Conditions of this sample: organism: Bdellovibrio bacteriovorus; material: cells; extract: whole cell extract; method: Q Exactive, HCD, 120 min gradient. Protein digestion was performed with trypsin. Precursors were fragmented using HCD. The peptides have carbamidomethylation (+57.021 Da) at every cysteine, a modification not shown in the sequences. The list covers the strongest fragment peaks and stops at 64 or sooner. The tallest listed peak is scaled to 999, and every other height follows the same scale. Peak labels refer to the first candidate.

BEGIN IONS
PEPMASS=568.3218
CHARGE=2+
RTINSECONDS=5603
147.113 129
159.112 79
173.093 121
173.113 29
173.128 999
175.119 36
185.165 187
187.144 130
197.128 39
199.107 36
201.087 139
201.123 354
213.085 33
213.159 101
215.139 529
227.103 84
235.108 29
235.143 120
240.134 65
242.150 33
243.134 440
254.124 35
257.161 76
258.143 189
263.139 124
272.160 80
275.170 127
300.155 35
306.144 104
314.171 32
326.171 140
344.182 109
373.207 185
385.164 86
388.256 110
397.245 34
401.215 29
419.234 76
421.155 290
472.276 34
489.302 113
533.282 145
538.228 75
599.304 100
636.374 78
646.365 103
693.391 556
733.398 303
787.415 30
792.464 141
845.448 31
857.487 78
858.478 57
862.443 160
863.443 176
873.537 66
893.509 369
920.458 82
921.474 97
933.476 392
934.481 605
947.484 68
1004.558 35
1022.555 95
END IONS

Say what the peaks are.
mz,ion
147.113,y1 +K
275.170,y2 +Q
388.256,y3 +L
489.302,y4 +T
636.374,y5 +F
693.391,y6 +G
792.464,y7 +V
893.509,y8 +T
1022.555,y9 +E
243.134,b2 +LE
344.182,b3 +T
257.161,y2-H2O
258.143,y2-NH3
472.276,y4-NH3
326.171,b3-H2O
215.139,a2
306.144,internal GFT

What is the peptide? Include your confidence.
LETVGFTLQK
Match probability: 99%

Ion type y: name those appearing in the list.
y1, y2, y3, y4, y5, y6, y7, y8 and y9.

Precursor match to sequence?
With a calculated m/z of 568.3215, the error comes to +0.5 ppm.

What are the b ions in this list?
b2 and b3.

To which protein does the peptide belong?
Uncharacterized protein (B9G79_08630, A0A1Z3N860, Bdellovibrio bacteriovorus), residues 152 to 161.